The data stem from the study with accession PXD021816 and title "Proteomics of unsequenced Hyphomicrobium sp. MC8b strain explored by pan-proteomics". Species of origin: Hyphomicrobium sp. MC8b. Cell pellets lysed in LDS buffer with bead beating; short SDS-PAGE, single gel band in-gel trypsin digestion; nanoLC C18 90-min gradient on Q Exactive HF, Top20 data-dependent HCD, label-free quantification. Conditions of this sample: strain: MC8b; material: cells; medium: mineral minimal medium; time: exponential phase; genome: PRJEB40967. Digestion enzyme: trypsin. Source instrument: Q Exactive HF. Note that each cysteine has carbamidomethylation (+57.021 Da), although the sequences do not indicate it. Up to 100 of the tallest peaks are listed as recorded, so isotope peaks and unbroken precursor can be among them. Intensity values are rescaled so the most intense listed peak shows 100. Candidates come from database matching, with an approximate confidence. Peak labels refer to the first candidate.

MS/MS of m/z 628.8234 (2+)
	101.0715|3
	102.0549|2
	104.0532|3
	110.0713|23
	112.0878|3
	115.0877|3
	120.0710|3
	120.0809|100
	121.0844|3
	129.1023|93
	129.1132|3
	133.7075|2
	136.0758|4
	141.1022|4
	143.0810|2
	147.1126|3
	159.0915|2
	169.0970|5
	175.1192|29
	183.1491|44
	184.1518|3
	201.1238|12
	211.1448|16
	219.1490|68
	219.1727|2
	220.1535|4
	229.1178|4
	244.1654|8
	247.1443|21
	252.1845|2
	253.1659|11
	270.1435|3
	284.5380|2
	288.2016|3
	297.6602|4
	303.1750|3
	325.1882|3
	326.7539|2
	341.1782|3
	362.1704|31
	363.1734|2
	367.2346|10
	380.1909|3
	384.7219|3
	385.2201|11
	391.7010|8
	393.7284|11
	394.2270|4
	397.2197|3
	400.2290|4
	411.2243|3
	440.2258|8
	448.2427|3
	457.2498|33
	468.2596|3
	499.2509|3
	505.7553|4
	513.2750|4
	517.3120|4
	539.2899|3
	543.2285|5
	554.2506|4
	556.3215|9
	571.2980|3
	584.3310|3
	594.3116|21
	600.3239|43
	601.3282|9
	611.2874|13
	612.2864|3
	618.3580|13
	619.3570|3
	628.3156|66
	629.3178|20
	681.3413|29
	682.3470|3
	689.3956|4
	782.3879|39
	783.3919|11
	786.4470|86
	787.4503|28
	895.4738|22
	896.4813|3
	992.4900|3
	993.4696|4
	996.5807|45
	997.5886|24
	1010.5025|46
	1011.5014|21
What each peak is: 175.12: y1 | 303.18: y2 | 400.23: y3 | 457.25: y4 | 594.31: y5 | 297.66: y5(2+) | 681.34: y6 | 341.18: y6(2+) | 782.39: y7 | 391.70: y7(2+) | 895.47: y8 | 448.24: y8(2+) | 1010.50: y9 | 505.76: y9(2+) | 247.14: b2 | 362.17: b3 | 440.23: y4-NH3 | 992.49: y9-H2O | 993.47: y9-NH3 | 219.15: a2 | 201.12: internal-DL-CO | 229.12: internal-DL | 101.07: immonium Q | 110.07: immonium H | 112.09: immonium R-NH3 | 120.08: immonium F | 129.11: immonium R | 121.08: immonium F iso1 | 220.15: a2 iso1 | 363.17: b3 iso1 | 682.35: y6 iso1 | 783.39: y7 iso1 | 896.48: y8 iso1 | 1011.50: y9 iso1
Rank 1: FVDLTSHGPQR, probability 0.99
PTMs: none; Explained intensity: 46%; Bond coverage: 9 of 10; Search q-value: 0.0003; From protein: Dihydroorotase (SAMN04488557_2139, A0A1I7NGT0); Location: 350-360; Observed mass: 1255.632 Da; Order not shown by the fragments: F1-V2